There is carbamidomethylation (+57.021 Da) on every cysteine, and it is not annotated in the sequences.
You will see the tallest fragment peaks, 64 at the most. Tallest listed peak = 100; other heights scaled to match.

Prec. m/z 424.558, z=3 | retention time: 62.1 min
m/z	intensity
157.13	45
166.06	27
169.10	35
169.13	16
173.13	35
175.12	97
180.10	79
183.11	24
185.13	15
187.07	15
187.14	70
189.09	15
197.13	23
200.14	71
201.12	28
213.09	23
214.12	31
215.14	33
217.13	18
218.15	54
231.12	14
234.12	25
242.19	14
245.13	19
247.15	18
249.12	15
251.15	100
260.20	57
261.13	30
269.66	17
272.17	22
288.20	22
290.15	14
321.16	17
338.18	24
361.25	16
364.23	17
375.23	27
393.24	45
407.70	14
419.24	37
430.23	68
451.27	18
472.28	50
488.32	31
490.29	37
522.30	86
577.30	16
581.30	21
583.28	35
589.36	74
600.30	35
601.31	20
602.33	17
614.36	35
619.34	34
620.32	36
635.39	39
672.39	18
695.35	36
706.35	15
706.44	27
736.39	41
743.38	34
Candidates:
* LHPAFSEETLK, probability 99%
Matched intensity: 18%; Backbone bonds with an ion: 7 of 10; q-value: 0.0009; Source protein: Outer membrane protein assembly factor BamA (omp, O67326); Residues whose order the peaks leave open: L1-H2, P3-A4, L10-K11
Interpreted peaks:
157.13	45	unknown
166.06	27	unknown
169.10	35	unknown
169.13	16	unknown
173.13	35	unknown
175.12	97	unknown
180.10	79	unknown
183.11	24	unknown
185.13	15	unknown
187.07	15	unknown
187.14	70	unknown
189.09	15	unknown
197.13	23	unknown
200.14	71	unknown
201.12	28	unknown
213.09	23	unknown
214.12	31	unknown
215.14	33	unknown
217.13	18	unknown
218.15	54	unknown
231.12	14	unknown
234.12	25	unknown
242.19	14	y2-H2O
245.13	19	unknown
247.15	18	unknown
249.12	15	unknown
251.15	100	b2
260.20	57	y2
261.13	30	unknown
269.66	17	unknown
272.17	22	unknown
288.20	22	unknown
290.15	14	unknown
321.16	17	unknown
338.18	24	unknown
361.25	16	y3
364.23	17	unknown
375.23	27	unknown
393.24	45	unknown
407.70	14	unknown
419.24	37	b4
430.23	68	unknown
451.27	18	unknown
472.28	50	y4-H2O
488.32	31	unknown
490.29	37	y4
522.30	86	unknown
577.30	16	unknown
581.30	21	unknown
583.28	35	unknown
589.36	74	unknown
600.30	35	unknown
601.31	20	y5-H2O
602.33	17	unknown
614.36	35	unknown
619.34	34	y5
620.32	36	unknown
635.39	39	unknown
672.39	18	unknown
695.35	36	unknown
706.35	15	y6
706.44	27	unknown
736.39	41	unknown
743.38	34	unknown
Probably co-isolated: AAALALYR (2+, m/z 424.75): y1 = 175.12 | b3 = 214.12 | y2 = 338.18 | y3 = 451.27 | y4 = 522.30 | y5 = 635.39

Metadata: Sample organism: Aquifex aeolicus. Sample details: strain: VF5; material: cells; medium: SME mineral medium with thiosulfate under H2/CO2; time: late exponential phase; extract: total protein extract (5% SDS), S-Trap digestion. Peptides were generated by digestion with trypsin. Instrument used: Q Exactive. Fragmentation used: HCD.